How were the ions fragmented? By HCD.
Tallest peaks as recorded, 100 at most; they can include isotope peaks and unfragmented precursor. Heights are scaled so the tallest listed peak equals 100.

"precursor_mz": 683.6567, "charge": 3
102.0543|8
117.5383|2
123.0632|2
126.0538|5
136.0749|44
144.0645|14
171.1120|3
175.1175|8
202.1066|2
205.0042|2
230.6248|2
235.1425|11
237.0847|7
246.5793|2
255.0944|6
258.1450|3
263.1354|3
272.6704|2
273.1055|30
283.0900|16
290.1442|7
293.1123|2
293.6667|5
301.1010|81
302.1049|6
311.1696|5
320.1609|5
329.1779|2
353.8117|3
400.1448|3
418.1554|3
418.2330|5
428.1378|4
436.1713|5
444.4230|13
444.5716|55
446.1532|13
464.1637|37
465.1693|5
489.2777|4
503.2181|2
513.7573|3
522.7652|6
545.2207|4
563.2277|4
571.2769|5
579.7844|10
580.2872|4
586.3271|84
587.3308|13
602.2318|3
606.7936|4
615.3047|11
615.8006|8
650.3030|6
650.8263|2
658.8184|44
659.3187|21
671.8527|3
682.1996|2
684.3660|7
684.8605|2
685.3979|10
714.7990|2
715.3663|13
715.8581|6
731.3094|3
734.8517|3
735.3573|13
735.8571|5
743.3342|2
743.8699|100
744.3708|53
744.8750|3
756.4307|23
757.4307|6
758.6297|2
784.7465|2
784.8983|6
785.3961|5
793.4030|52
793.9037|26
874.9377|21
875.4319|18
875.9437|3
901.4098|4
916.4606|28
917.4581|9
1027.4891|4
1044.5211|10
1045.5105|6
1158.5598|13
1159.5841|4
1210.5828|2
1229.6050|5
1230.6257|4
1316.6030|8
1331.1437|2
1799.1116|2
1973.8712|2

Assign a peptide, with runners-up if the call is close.
(+42.01)-EEYVGLSANQC(+57.02)AVPAKDR [confident]

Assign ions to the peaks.
imm E (102.0543), imm Y (136.0749), a1 (144.0645), internal GL (171.1120), y1 (175.1175), internal YV-28 (235.1425), internal GLS (258.1450), internal YV (263.1354), a2 (273.1055), b2-18 (283.0900), y2 (290.1442), internal EY (293.1123), y5^2 (293.6667), b2 (301.1010), b2 isotope (302.1049), internal YVG (320.1609), internal GLSA (329.1779), y3 (418.2330), a3 (436.1713), b3-18 (446.1532), b3 (464.1637), b3 isotope (465.1693), y4 (489.2777), y9-18^2 (513.7573), y9^2 (522.7652), b4-18 (545.2207), b4 (563.2277), y10-17^2 (571.2769), y10^2 (579.7844), y10^2 isotope (580.2872), y5 (586.3271), y5 isotope (587.3308), y11-17^2 (606.7936), y11^2 (615.3047), y11^2 isotope (615.8006), y12-17^2 (650.3030), y12^2 (658.8184), y12^2 isotope (659.3187), y6 (685.3979), y13^2 (715.3663), y14-17^2 (735.3573), y14-17^2 isotope (735.8571), y14^2 (743.8699), y14^2 isotope (744.3708), y14^2 2nd isotope (744.8750), y7 (756.4307), y7 isotope (757.4307), y15-17^2 (784.8983), y15-17^2 isotope (785.3961), y15^2 (793.4030), y15^2 isotope (793.9037), y16^2 (874.9377), y16^2 isotope (875.4319), y8 (916.4606), y8 isotope (917.4581), y9-17 (1027.4891), y9 (1044.5211), y10 (1158.5598), y11 (1229.6050)

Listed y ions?
y1, y2, y3, y4, y5, y6, y7, y8, y9, y10, y11, y12, y13, y14, y15 and y16.

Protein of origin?
Trefoil factor 3 (TFF3, Q07654), residues 22 to 39.

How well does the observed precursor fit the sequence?
The expected m/z is 683.6617, making the error -7.3 ppm.